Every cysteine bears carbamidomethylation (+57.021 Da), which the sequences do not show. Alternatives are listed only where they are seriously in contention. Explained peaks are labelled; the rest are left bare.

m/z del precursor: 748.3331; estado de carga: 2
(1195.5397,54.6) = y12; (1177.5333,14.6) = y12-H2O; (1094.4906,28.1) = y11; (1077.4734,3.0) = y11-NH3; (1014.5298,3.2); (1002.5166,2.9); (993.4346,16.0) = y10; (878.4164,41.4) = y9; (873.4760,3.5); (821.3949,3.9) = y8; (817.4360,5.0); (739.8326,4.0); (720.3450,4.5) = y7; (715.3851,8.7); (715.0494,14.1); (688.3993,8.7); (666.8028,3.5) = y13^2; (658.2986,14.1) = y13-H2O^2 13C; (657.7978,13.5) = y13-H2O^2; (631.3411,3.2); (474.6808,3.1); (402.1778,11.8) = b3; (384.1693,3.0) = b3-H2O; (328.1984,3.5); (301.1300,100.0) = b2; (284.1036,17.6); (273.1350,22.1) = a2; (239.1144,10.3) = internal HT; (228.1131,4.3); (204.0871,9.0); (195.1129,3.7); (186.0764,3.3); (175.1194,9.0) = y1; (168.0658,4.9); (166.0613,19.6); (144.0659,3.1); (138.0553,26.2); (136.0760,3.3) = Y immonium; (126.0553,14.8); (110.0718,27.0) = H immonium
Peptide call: YHTTDGTGGCISAR 99%
Modifications: only the fixed ones; Formula: C60H94N20O23S; Error: -0.3 ppm; Backbone bonds with an ion: 8 of 13; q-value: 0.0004; Measured neutral mass: 1494.652 Da; Peptide ends: one end was not made by the enzyme; Residues the ladder does not order: G8-A13

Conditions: The sample comes from Homo sapiens. Sputum solubilised with DTT in PBS, centrifuged; RapiGest, iodoacetamide alkylation, trypsin digestion, Evotip C18 desalting; label-free nano-LC-MS/MS on Q Exactive HF, 35 min gradient, data-dependent top-16 HCD, positive mode. Experimental condition: material: sputum. Peptides were generated by digestion with trypsin. Data acquired on Q Exactive HF.